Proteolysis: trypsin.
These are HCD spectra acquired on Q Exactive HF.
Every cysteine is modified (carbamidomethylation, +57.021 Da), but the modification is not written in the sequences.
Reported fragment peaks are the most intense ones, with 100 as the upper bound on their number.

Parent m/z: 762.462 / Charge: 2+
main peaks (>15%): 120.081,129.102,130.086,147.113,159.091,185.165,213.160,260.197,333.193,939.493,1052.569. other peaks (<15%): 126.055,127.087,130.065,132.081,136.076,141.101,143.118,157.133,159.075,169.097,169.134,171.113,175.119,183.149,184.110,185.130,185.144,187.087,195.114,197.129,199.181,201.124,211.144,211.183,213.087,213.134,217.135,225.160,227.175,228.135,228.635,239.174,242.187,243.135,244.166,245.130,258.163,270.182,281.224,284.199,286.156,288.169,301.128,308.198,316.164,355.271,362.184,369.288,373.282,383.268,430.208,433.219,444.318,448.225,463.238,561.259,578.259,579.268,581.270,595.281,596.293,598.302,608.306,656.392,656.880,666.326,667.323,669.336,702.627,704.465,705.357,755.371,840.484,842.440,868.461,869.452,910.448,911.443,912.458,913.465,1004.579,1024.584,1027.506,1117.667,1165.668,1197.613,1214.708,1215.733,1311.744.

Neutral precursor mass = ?
Computed: 1522.909 Da. Method: (m/z − 1.00728) × 2.

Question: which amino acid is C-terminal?
That is lysine (K).

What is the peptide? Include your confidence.
VIPPLGNEFIALLK, 99%

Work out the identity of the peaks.
120.081,Imm-F
129.102,y1-H2O
130.086,y1-NH3
143.118,internal LG-CO
147.113,y1
157.133,internal IA-CO
171.113,internal LG
183.149,internal IP-CO
185.130,internal IA
185.165,a2
195.114,internal PP
199.181,internal LL-CO
211.144,internal IP
213.160,b2
227.175,internal LL
242.187,y2-H2O
260.197,y2
308.198,internal IPP
355.271,y3-H2O
373.282,y3
444.318,y4
608.306,internal PPLGNE
656.392,y12^2+
704.465,y6
1004.579,y9
1117.667,y10
1214.708,y11

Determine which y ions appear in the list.
y1, y2, y3, y4, y6, y9, y10, y11 and y12.